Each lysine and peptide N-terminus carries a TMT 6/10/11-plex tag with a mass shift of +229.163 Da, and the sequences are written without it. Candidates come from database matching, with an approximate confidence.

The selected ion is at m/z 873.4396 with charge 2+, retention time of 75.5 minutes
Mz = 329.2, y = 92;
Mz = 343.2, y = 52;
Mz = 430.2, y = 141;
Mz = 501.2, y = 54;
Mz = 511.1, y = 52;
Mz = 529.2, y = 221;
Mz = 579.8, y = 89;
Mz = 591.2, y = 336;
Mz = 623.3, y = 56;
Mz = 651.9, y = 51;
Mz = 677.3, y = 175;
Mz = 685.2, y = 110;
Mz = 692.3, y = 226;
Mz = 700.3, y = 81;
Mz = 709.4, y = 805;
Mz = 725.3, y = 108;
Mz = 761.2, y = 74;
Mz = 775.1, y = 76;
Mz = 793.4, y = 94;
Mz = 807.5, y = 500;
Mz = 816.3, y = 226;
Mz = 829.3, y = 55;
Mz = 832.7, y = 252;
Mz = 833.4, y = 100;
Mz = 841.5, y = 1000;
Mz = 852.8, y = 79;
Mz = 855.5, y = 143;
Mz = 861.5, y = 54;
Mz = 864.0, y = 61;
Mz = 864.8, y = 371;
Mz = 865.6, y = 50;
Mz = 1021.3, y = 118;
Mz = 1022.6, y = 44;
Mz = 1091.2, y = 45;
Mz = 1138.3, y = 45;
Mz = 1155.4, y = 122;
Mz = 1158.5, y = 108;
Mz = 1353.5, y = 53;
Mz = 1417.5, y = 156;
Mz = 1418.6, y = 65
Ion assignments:
329.2,y3
501.2,y5
725.3,y7
1155.4,y11
685.2,y13^2
591.2,b3
761.2,b5
1021.3,b7
1158.5,b8
579.8,b8^2
623.3,b9^2
651.9,b10^2
1417.5,b11
709.4,b11^2
807.5,b13^2
1138.3,y11-NH3
700.3,b11-H2O^2
1418.6,b11 iso1
Candidates, best first:
1. FVDGLM(+15.99)IHSGDPVN - 99%
Molecular formula: C74[13C]4H121N18[15N]O24S; Mass error: -0.6 ppm; Bonds covered: 9 of 13; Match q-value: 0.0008; Stretches of unproven order: V2-D3, G4-L5, M6-I7, P12-V13

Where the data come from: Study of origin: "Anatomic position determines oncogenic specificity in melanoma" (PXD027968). Sample: Homo sapiens. Sample conditions: strain: WM3918; material: melanoma cells; genotype: CRKL overexpression; extract: anti-V5 immunoprecipitation; multiplexed groups: V5-tagged CRKL bait (6 replicates) and untagged CRKL control (5 replicates). Digestion: trypsin. How were the spectra acquired? On Orbitrap Fusion Lumos, using CID. Fragment m/z values are accurate only to about 0.5.